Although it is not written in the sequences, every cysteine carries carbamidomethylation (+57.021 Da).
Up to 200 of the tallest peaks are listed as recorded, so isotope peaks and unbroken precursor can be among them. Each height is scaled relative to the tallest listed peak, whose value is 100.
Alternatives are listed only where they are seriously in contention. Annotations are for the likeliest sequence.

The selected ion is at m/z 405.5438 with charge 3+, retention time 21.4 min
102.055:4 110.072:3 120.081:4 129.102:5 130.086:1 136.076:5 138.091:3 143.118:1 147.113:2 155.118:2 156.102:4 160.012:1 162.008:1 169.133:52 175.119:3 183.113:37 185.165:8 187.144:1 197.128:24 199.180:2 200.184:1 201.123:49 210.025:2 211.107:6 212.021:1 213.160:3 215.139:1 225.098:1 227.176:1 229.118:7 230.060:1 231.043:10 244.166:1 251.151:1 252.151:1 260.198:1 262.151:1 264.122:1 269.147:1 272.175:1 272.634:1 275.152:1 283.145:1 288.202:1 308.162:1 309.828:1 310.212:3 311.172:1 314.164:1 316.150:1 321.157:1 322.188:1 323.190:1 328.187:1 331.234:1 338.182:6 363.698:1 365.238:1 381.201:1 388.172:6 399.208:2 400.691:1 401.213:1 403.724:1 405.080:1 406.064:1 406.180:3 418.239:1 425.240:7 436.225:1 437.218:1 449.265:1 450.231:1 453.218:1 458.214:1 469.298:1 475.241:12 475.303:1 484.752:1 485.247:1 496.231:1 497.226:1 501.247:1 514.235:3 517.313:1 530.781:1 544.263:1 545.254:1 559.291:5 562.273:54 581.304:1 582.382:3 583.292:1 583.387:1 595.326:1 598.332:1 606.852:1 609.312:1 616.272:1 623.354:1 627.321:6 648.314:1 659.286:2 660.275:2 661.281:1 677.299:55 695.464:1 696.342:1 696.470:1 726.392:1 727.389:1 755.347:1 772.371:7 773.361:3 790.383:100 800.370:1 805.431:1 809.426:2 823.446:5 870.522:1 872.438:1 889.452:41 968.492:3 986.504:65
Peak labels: y2 338.182, y3 475.241, y4 562.273, y5 677.299, y6 790.383, y7 889.452, y8 986.504, b2 229.118, b4 425.240, y2-NH3 321.157, y3-NH3 458.214, y4-H2O 544.263, y4-H2O++ 272.634, y5-H2O 659.286, y5-NH3 660.275, y6-H2O 772.371, y6-NH3 773.361, y7-H2O++ 436.225, y8-H2O 968.492, y8-H2O++ 484.752, y8-NH3++ 485.247, b2-H2O 211.107, b3-H2O 308.162, a1 102.055, a2 201.123, internal VP-CO 169.133, internal VL-CO 185.165, internal VP 197.128, internal VL 213.160, internal SH 225.098, internal PVL 310.212, internal LDS 316.150, internal VLD 328.187, internal SHR 381.201, imm. H 110.072, imm. Y 136.076, y5-NH3 iso1 661.281
Interpretation: EVPVLDSHRY, very strong, 99%
PTMs: none | Formula: C54H83N15O17 | Precursor mass error: +0.4 ppm | Explained intensity: 79% | Cleavages seen: 7 of 9 | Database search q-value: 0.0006 | Source protein: CsbD family protein (ACA1_062070, L8GWT9) | Protein positions: 79-88 | Stretches of unproven order: E1-V2, R9-Y10

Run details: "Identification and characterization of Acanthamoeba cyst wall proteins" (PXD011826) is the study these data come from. The material is from Acanthamoeba castellanii str. Neff. Proteomic identification of cyst wall proteins of Acanthamoeba castellanii from purified mature cyst walls. Biological replicates were digested in solution or in gel with trypsin or chymotrypsin and analysed by LC-MS/MS to identify lectin families. Recorded for this sample: strain: Neff; material: purified mature cyst walls. Proteins were digested with trypsin.